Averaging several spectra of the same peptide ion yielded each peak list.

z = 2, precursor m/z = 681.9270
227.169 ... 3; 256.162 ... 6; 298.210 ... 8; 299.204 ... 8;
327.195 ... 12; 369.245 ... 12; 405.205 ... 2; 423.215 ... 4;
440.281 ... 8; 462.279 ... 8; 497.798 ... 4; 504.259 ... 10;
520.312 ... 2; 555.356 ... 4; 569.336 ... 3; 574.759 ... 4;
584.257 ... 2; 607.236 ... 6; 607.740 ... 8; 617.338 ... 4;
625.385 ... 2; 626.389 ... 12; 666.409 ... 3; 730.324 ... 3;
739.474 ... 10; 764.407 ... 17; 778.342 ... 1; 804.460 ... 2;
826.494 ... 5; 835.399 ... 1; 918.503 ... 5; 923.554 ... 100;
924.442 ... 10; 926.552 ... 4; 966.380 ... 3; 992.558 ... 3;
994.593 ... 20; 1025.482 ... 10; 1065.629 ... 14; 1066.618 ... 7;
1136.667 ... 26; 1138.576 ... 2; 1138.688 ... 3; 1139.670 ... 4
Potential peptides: {"IIAAAPSLAGPLLR": 0.99}
Formula: C63H111N17O16 | Calculated monoisotopic mass: 1361.8395 Da | Order not shown by the fragments: G10-R14
Identified fragments: 555.356 (y5), 626.389 (y6), 739.474 (y7), 826.494 (y8), 923.554 (y9), 462.279 (y9(2+)), 994.593 (y10), 497.798 (y10(2+)), 1065.629 (y11), 1136.667 (y12), 625.385 (y13(2+)), 227.169 (b2), 298.210 (b3), 369.245 (b4), 440.281 (b5), 256.162 (int(IAA)), 327.195 (int(IAAA)), 1066.618 (y11 isotope)

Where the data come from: Organism: Zea mays. Frag. method: CID.